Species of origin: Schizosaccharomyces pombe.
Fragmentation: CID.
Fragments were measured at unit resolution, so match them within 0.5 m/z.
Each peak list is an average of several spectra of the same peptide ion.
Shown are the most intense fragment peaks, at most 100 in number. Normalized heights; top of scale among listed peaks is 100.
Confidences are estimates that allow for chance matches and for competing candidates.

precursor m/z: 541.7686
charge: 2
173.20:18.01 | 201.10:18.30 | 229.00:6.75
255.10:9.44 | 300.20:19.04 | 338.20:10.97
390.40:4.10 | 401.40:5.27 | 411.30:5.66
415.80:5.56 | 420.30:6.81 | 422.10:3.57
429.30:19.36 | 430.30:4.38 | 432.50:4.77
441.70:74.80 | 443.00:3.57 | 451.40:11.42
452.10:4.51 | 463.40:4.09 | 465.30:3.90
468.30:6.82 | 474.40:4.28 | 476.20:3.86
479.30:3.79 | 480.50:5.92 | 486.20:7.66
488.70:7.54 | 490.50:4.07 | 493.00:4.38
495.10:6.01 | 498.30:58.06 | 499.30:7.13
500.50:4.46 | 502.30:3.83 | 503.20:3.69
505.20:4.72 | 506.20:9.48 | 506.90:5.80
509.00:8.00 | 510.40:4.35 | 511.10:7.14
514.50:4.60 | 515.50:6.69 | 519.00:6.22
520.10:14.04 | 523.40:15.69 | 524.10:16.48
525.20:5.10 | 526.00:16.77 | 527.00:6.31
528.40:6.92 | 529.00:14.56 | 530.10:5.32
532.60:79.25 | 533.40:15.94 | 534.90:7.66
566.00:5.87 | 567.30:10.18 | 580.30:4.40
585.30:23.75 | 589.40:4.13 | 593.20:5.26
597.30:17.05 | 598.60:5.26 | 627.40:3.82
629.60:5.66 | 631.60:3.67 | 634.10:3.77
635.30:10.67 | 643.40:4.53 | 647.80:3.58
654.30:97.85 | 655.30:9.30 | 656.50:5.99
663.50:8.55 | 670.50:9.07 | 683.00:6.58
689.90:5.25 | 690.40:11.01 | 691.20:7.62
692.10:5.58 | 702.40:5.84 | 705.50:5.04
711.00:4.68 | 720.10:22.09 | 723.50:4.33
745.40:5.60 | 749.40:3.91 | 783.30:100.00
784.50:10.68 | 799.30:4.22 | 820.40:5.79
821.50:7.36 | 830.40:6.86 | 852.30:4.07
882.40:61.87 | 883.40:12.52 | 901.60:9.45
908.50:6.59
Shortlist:
- SLVEGVC(cam)YR: 0.99
Modified residues: carbamidomethylation on C7
Elemental formula: C46H75N13O15S
Intensity explained: 57%
Residues whose order the peaks leave open: S1-L2
Annotated peaks: 783.30 (y6), 654.30 (y5), 532.60 (precursor-H2O^2+), 441.70 (y7^2+), 882.40 (y7), 498.30 (y3), 585.30 (b6), 429.30 (b4), 300.20 (b3), 201.10 (b2), 173.20 (a2), 597.30 (y4), 883.40 (y7 M+1), 338.20 (y2), 567.30 (b6-H2O), 655.30 (y5 M+1), 486.20 (b5), 499.30 (y3 M+1), 468.30 (b5-H2O), 908.50 (b8), 411.30 (b4-H2O), 745.40 (b7), 580.30 (y4-NH3), 430.30 (b4 M+1)